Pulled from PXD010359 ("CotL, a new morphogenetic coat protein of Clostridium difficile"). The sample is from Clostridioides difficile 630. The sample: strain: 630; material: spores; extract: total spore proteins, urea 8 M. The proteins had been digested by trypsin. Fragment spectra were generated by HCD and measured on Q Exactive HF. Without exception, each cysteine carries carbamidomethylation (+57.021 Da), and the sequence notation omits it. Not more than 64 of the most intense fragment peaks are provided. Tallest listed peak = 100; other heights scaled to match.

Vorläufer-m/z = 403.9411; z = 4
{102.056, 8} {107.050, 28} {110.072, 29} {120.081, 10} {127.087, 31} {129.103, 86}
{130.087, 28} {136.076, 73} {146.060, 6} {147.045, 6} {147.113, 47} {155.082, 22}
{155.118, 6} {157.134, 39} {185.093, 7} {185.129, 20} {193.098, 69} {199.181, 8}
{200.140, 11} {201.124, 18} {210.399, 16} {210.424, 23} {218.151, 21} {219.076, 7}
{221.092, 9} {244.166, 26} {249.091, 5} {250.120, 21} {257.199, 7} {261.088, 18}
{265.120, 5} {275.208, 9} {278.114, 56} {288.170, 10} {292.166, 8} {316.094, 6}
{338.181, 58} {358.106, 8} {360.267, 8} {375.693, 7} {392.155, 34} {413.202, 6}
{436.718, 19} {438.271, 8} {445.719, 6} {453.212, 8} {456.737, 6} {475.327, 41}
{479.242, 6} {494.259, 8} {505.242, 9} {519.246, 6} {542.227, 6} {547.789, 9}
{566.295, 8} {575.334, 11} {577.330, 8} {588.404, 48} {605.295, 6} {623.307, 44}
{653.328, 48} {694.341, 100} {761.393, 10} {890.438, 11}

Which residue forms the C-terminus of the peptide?
Lysine, written K.

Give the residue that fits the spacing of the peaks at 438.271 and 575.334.
Observed 137.063, residue mass 137.059, matched to histidine (H).

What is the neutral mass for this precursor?
1611.735 Da, where the mass equals 4 times (m/z − 1.00728).

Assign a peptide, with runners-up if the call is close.
- NYNLAM(+15.99)EADHYKK (prob. 99%)

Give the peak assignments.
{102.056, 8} [E immonium] {107.050, 28} [?] {110.072, 29} [H immonium] {120.081, 10} [?] {127.087, 31} [?] {129.103, 86} [y1-H2O]
{130.087, 28} [y1-NH3] {136.076, 73} [Y immonium] {146.060, 6} [?] {147.045, 6} [?] {147.113, 47} [y1] {155.082, 22} [?]
{155.118, 6} [?] {157.134, 39} [?] {185.093, 7} [?] {185.129, 20} [?] {193.098, 69} [?] {199.181, 8} [?]
{200.140, 11} [?] {201.124, 18} [?] {210.399, 16} [?] {210.424, 23} [?] {218.151, 21} [?] {219.076, 7} [?]
{221.092, 9} [?] {244.166, 26} [?] {249.091, 5} [?] {250.120, 21} [a2] {257.199, 7} [y2-H2O] {261.088, 18} [b2-NH3]
{265.120, 5} [?] {275.208, 9} [y2] {278.114, 56} [b2] {288.170, 10} [y4++] {292.166, 8} [?] {316.094, 6} [?]
{338.181, 58} [?] {358.106, 8} [?] {360.267, 8} [?] {375.693, 7} [?] {392.155, 34} [b3] {413.202, 6} [?]
{436.718, 19} [y7-H2O++] {438.271, 8} [y3] {445.719, 6} [y7++] {453.212, 8} [?] {456.737, 6} [?] {475.327, 41} [?]
{479.242, 6} [?] {494.259, 8} [?] {505.242, 9} [b4] {519.246, 6} [y8++] {542.227, 6} [?] {547.789, 9} [?]
{566.295, 8} [?] {575.334, 11} [y4] {577.330, 8} [?] {588.404, 48} [?] {605.295, 6} [?] {623.307, 44} [?]
{653.328, 48} [?] {694.341, 100} [?] {761.393, 10} [y6] {890.438, 11} [y7]

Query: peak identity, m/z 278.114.
The m/z 278.114 peak is b2, meaning the first 2 residues (NY), charge 1+.

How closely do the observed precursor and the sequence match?
The calculated m/z is 403.9411, so the error is +0.1 ppm.